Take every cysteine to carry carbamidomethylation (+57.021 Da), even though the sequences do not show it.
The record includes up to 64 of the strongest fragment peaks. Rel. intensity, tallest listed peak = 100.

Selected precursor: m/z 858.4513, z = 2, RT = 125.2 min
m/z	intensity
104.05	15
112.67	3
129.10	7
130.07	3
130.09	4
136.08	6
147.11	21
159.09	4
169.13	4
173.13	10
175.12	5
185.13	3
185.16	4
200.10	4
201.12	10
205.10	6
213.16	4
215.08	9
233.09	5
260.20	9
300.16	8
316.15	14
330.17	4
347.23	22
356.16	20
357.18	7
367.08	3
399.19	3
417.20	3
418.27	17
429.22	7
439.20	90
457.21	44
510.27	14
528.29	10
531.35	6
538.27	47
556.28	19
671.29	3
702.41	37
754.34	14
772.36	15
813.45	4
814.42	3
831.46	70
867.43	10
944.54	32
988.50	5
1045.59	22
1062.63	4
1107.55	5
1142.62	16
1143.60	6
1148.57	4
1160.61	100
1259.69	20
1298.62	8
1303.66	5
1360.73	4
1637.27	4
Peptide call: [Gln->pyro-Glu]-QLMTVDTIEGNIASIK [0.99]
Molecular formula: C74H126N18O26S; Mass error: +4.0 ppm; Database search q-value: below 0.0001; Observed mass: 1714.888 Da; Residues whose order the peaks leave open: Q1-M3, G10-N11
Fragment assignments:
y1 +K	147.11
y2 +I	260.20
y3 +S	347.23
y4 +A	418.27
y5 +I	531.35
y7 +GN	702.41
y8 +E	831.46
y9 +I	944.54
y10 +T	1045.59
y11 +D	1160.61
y12 +V	1259.69
y13 +T	1360.73
b3 +[Gln->pyro-Glu]-QLM	356.16
b4 +T	457.21
b5 +V	556.28
b7 +DT	772.36
b12	1298.62
y1-H2O	129.10
y1-NH3	130.09
y8-H2O	813.45
y8-NH3	814.42
y11-H2O	1142.62
b4-H2O	439.20
b5-H2O	538.27
b7-H2O	754.34
b8-H2O	867.43
a4	429.22
a5	528.29
int. TV-CO	173.13
int. IA	185.13
int. TV	201.12
int. MT-CO	205.10
int. MT-H2O	215.08
int. MT	233.09
int. IEG	300.16
int. TVD	316.15
int. DTI	330.17
M immonium	104.05

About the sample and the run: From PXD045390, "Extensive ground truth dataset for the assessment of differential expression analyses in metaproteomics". Protease: trypsin. How were the spectra acquired? On Orbitrap Exploris 480, using HCD.